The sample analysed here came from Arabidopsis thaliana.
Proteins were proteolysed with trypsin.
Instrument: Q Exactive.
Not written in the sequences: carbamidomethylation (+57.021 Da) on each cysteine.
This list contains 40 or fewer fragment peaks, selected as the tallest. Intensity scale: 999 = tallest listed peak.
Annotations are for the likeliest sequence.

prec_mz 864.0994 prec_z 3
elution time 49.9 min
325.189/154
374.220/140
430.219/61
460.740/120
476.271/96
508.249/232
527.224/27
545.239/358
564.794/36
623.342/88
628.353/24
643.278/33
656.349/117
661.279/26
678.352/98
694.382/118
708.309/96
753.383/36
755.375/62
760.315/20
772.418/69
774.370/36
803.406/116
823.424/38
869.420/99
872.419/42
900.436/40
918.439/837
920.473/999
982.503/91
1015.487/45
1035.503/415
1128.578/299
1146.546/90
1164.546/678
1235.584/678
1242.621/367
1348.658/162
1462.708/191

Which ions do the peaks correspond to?
476.271 [y4] | 623.342 [y5 +F] | 694.382 [y6 +A] | 823.424 [y7 +E] | 920.473 [y8 +P] | 460.740 [y8++] | 1035.503 [y9 +D] | 1164.546 [y10 +E] | 1235.584 [y11 +A] | 1348.658 [y12 +L] | 1462.708 [y13 +N] | 656.349 [b7] | 803.406 [b8 +F] | 918.439 [b9 +D] | 1015.487 [b10 +P] | 1128.578 [b11 +L] | 1242.621 [b12 +N] | 1146.546 [y10-H2O] | 900.436 [b9-H2O] | 325.189 [int. PLN] | 545.239 [int. PGGAFD]

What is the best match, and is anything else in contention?
PLYPGGAFDPLNLAEDPEAFSELK
Match confidence: 99%

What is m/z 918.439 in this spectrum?
What appears at m/z 918.439 is b9, namely the first 9 residues (PLYPGGAFD), charge 1+.